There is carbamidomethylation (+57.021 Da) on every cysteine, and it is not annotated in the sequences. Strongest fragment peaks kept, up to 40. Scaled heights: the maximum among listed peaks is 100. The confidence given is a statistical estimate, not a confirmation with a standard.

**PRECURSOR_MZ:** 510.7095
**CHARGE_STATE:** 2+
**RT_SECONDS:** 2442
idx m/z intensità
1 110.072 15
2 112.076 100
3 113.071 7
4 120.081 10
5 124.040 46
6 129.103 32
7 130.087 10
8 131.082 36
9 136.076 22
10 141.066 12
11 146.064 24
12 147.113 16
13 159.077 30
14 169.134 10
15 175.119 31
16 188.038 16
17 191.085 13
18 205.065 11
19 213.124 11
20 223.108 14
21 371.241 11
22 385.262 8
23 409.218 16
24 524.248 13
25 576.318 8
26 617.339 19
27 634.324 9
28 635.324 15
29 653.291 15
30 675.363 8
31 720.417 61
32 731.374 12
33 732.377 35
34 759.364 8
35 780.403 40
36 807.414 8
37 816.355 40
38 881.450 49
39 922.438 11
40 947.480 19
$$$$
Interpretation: GM(+15.99)YEDFSR
Estimated confidence: firm
Modifications: oxidation on M2 | Formula: C43H61N11O16S | Monoisotopic mass: 1019.4018 Da | Share of listed intensity explained: 20% | Precursor neutral mass: 1019.404 Da | Order not shown by the fragments: G1-M2, F6-S7
Fragment assignments: imm F = 120.081, imm Y = 136.076, b2-CH4SO = 141.066, y1 = 175.119, b2 = 205.065, y3 = 409.218, y4 = 524.248, y5 = 653.291, y6 = 816.355

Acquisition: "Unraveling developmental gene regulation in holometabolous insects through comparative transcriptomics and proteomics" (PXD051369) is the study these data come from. The sample was obtained from Bombyx mori. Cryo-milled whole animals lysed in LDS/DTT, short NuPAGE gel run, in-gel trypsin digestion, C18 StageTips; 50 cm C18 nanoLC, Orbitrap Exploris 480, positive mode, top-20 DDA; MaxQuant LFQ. Sample conditions: material: whole animal; time: pupa, day 3 post-pupation; stage: pupa. Cleaved with trypsin. The instrument was Orbitrap Exploris 480, and the fragmentation method was HCD.